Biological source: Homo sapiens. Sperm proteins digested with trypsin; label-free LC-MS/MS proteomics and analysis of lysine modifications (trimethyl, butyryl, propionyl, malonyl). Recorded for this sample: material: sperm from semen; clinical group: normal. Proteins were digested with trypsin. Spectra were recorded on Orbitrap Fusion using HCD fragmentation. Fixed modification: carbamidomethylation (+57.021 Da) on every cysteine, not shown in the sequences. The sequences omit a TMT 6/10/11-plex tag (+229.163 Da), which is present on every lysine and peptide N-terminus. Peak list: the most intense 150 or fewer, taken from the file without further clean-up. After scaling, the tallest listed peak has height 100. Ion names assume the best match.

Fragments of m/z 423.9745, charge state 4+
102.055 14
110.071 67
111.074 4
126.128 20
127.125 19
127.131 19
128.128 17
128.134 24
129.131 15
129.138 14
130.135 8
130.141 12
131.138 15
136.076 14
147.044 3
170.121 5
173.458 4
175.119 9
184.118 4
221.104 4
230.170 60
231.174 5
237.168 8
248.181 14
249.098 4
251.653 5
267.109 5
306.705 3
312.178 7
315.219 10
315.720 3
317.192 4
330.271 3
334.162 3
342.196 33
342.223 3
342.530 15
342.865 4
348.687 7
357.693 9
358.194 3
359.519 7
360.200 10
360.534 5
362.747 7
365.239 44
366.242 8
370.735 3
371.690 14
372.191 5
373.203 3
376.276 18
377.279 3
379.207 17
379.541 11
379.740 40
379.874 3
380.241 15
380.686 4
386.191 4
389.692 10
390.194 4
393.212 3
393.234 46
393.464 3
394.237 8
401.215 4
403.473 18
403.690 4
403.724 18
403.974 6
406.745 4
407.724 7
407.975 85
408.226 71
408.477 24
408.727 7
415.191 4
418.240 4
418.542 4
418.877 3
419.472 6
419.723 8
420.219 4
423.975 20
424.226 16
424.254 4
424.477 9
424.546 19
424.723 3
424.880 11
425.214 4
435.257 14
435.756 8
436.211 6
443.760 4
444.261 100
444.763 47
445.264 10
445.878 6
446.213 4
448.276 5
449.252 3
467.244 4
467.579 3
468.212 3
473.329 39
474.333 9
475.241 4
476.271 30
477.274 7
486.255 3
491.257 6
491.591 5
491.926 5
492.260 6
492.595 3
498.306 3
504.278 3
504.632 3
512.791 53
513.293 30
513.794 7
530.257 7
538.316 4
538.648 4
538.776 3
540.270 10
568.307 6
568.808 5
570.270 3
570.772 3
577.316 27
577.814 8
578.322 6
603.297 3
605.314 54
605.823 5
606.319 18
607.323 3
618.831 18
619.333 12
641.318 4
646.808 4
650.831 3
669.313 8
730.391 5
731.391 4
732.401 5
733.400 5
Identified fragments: 444.261 (y5++) | 407.975 (precursor-CH4SO++++) | 408.226 (precursor-CH4SO++++ iso1) | 110.071 (imm(H)) | 230.170 (cleaved tag) | 605.314 (b3-CH4SO) | 512.791 (y6++) | 444.763 (y5++ iso1) | 393.234 (b1) | 365.239 (a1) | 379.740 (y4++) | 473.329 (y2) | 342.196 (y6+++) | 476.271 (b2-CH4SO) | 513.293 (y6++ iso1) | 577.316 (y7++) | 128.134 (tag reporter) | 408.477 (precursor-CH4SO++++ iso2) | 126.128 (tag reporter) | 423.975 (precursor++++) | 127.125 (tag reporter) | 127.131 (tag reporter) | 606.319 (b3-CH4SO iso1) | 376.276 (y1) | 618.831 (y8-CH4SO++) | 128.128 (tag reporter) | 424.226 (precursor++++ iso1) | 380.241 (y4++ iso1) | 129.131 (tag reporter) | 342.530 (y6+++ iso1) | 131.138 (tag reporter) | 136.076 (imm(Y)) | 102.055 (imm(E)) | 129.138 (tag reporter) | 435.257 (y5-H2O++) | 130.141 (tag reporter) | 619.333 (y8-CH4SO++ iso1) | 540.270 (b2) | 315.219 (y3++) | 445.264 (y5++ iso2) | 474.333 (y2 iso1) | 424.477 (precursor++++ iso2) | 669.313 (b3) | 130.135 (tag reporter) | 394.237 (b1 iso1) | 577.814 (y7++ iso1) | 237.168 (y2++) | 366.242 (a1 iso1) | 435.756 (y5-H2O++ iso1) | 419.723 (precursor-NH3++++) | 477.274 (b2-CH4SO iso1) | 513.794 (y6++ iso2) | 408.727 (precursor-CH4SO++++ iso3) | 568.307 (y7-H2O++) | 419.472 (precursor-H2O++++) | 231.174 (cleaved tag iso1) | 568.808 (y7-H2O++ iso1) | 267.109 (internal-EH) | 249.098 (internal-EH-H2O) | 415.191 (internal-EER) | 342.865 (y6+++ iso2) | 403.690 (b4++) | 641.318 (a3) | 111.074 (imm(H) iso1) | 504.278 (y6-NH3++) | 650.831 (y8++) | 306.705 (y3-NH3++) | 607.323 (b3-CH4SO iso2) | 377.279 (y1 iso1) | 315.720 (y3++ iso1) | 370.735 (y4-H2O++) | 468.212 (b5++)
Top candidate: YM[+15.9949]EHEERPK
Certainty: 0.99
Next best: none
Chemical formula: C68[13C]8H119N17[15N]2O22S
Error: -1.1 ppm
Share of listed intensity explained: 76%
Bond coverage: 8 of 8
Protein: Heat shock 70 kDa protein 4L (HSPA4L, O95757)
Neutral mass: 1691.869 Da